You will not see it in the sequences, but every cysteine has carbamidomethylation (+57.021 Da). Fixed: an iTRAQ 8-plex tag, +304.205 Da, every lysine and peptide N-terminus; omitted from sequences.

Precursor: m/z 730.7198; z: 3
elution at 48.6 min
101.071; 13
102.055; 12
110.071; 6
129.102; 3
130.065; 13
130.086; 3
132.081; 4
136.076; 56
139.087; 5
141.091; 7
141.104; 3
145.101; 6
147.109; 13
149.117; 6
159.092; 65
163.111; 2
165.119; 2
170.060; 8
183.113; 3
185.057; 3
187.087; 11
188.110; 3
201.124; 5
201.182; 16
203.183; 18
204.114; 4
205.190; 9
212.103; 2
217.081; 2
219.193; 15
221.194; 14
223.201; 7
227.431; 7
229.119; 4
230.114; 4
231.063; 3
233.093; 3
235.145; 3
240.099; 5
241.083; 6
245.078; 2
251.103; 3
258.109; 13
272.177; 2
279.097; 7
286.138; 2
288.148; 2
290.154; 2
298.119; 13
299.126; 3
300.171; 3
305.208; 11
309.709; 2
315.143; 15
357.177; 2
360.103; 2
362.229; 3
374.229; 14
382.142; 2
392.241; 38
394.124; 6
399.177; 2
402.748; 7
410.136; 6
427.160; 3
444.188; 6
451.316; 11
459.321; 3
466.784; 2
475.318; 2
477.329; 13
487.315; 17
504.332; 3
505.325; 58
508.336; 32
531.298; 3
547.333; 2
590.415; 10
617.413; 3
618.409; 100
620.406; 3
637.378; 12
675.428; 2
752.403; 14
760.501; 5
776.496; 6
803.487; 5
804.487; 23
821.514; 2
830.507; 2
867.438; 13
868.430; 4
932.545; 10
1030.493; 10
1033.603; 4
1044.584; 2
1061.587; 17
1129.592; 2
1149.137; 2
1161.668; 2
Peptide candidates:
* SIIWQEVYDDEGK | secure, 99%
Elemental formula: C85[13C]14H152N22[15N]2O31 | Calculated mass: 2189.1466 Da | Precursor error: -4.1 ppm | Bonds covered: 12 of 12 | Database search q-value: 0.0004 | Neutral mass: 2189.138 Da
Explained peaks:
451.32: y1+
508.34: y2+
637.38: y3+
752.40: y4+
867.44: y5+
1030.49: y6+
392.24: b1+
505.33: b2+
618.41: b3+
804.49: b4+
932.55: b5+
1061.59: b6+
487.32: b2-H2O+
477.33: a2+
590.42: a3+
776.50: a4+
217.08: internal-DE-CO
229.12: internal-EV
230.11: internal-QE-CO
245.08: internal-DE
251.10: internal-YD-CO
258.11: internal-QE
279.10: internal-YD
300.17: internal-IW
315.14: internal-WQ
357.18: internal-QEV
360.10: internal-DDE
394.12: internal-YDD
444.19: internal-WQE
101.07: Imm-Q
102.06: Imm-E
136.08: Imm-Y
159.09: Imm-W
305.21: intact tag

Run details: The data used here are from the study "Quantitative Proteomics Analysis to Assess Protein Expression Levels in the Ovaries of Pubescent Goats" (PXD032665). Sample: Capra hircus. The proteins underwent trypsin digestion. Acquisition instrument: Q Exactive HF.